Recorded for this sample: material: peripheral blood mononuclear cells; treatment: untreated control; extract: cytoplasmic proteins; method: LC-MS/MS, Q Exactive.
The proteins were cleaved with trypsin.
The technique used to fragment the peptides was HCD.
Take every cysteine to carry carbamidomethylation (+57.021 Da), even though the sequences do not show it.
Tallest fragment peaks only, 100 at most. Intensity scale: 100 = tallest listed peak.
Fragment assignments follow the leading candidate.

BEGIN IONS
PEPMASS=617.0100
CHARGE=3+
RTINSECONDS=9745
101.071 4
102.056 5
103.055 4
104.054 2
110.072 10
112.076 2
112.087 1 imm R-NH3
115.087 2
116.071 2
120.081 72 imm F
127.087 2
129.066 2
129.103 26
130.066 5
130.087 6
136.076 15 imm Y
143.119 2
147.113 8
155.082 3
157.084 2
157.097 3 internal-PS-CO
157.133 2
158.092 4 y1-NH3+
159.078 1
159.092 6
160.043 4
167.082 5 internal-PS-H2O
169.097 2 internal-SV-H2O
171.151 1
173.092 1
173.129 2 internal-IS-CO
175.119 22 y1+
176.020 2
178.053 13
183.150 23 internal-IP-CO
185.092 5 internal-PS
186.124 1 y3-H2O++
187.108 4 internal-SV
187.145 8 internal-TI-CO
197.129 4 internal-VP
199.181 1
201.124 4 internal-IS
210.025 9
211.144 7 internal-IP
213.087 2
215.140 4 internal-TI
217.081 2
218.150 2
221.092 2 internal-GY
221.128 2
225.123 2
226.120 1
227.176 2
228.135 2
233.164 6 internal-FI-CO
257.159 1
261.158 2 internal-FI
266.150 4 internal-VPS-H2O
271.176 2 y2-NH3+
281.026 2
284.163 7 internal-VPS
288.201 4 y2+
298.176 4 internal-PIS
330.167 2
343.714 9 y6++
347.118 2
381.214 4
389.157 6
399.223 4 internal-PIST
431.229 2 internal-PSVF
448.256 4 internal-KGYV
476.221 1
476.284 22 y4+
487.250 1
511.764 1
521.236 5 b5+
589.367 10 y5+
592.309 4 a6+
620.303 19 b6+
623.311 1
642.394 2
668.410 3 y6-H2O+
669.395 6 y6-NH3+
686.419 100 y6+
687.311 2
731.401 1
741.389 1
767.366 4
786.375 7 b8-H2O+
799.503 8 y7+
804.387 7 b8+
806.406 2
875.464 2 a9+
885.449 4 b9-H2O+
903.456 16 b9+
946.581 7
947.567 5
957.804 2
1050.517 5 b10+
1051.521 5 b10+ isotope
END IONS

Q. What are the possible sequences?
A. GDKGYVPSVFIPISTIR (firm, 99%)

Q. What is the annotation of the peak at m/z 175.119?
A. The ion y1+ gives the peak at m/z 175.119; it corresponds to the last residue (R), charge 1+.

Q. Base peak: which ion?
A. The ion y6+ gives the peak at m/z 686.419; it corresponds to the last 6 residues (PISTIR), charge 1+.

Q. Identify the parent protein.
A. Signal transducer and activator of transcription 4 (STAT4, Q14765), residues 689 to 705.